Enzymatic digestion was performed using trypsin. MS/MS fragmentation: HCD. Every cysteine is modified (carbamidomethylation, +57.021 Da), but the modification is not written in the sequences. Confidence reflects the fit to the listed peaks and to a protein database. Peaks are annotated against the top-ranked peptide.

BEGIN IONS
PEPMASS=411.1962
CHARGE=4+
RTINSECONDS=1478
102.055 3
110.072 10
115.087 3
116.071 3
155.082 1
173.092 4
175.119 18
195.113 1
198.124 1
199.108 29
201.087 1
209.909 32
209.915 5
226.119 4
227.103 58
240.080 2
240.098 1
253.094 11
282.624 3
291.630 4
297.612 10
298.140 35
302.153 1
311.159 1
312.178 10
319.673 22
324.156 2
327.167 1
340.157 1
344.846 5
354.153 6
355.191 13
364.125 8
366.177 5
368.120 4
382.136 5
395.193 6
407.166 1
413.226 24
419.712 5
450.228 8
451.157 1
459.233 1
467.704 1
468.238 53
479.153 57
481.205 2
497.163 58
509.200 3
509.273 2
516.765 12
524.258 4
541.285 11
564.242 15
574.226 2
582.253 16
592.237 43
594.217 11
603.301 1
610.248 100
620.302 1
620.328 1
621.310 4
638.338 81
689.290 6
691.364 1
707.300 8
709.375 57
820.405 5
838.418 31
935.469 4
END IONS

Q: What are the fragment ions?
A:
175.119: y_1 +R
312.178: y_2 +H
413.226: y_3 +T
541.285: y_4 +Q
638.338: y_5 +P
319.673: y_5++
709.375: y_6 +A
355.191: y_6++
838.418: y_7 +E
419.712: y_7++
935.469: y_8 +P
468.238: y_8++
516.765: y_9++ +P
344.846: y_9+++
382.136: b_3 +EDH
497.163: b_4 +D
610.248: b_5 +L
707.300: b_6 +P
354.153: b_6++
524.258: y_4-NH3
620.328: y_5-H2O
621.310: y_5-NH3
311.159: y_5-NH3++
691.364: y_6-H2O
820.405: y_7-H2O
459.233: y_8-H2O++
364.125: b_3-H2O
479.153: b_4-H2O
240.080: b_4-H2O++
592.237: b_5-H2O
689.290: b_6-H2O
102.055: a_1
582.253: a_5
173.092: internal EA-CO
195.113: internal PP
198.124: internal PQ-CO
199.108: internal PE-CO
201.087: internal EA
226.119: internal PQ
227.103: internal PE
253.094: internal DH
298.140: internal PEA
324.156: internal PPE
327.167: internal PQT
366.177: internal HDL
368.120: internal DHD
395.193: internal PPEA
481.205: internal DHDL
620.302: internal PPEAPQ
110.072: imm. H

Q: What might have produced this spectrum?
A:
1. EDHDLPPEAPQTHR (very strong)

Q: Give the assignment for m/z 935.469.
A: The ion at m/z 935.469 is y_8, corresponding to the last 8 residues (PEAPQTHR), charge 1+.

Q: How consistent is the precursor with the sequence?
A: The mass error is +0.8 ppm, as the calculated m/z is 411.1959.

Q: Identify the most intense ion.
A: The ion b_5 accounts for m/z 610.248: the first 5 residues (EDHDL), charge 1+.